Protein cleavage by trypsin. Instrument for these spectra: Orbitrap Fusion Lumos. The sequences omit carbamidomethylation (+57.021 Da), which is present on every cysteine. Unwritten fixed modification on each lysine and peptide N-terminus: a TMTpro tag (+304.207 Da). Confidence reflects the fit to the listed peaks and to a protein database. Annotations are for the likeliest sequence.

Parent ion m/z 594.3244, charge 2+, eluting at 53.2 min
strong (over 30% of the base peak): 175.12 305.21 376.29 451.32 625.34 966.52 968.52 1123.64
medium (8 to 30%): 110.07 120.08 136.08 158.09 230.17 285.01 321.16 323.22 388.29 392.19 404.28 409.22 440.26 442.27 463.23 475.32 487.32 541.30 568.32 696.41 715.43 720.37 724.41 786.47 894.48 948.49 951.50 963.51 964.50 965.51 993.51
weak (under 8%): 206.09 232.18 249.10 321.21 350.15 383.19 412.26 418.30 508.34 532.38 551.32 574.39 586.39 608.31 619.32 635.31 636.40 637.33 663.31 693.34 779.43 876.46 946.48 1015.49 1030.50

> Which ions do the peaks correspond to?
136.08 imm Y; 158.09 y1-NH3+; 175.12 y1+; 305.21 cleaved tag; 321.16 y2-NH3+; 376.29 a1+; 392.19 y3-NH3+; 404.28 b1+; 409.22 y3+; 487.32 b2-CH4SO+; 551.32 b2+; 586.39 b3-CH4SO+; 619.32 y5-H2O+; 637.33 y5+; 715.43 b4-CH4SO+; 720.37 y6-CH4SO+; 779.43 b4+; 786.47 b5-CH4SO+

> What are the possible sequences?
VM[Oxidation]VEAYR
Estimated probability: 98%

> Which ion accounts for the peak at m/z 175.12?
The peak at m/z 175.12 is the ion y1+, which here means the last residue (R), charge 1+.

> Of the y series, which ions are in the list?
y1, y3 and y5.

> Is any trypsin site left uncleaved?
The peptide contains none.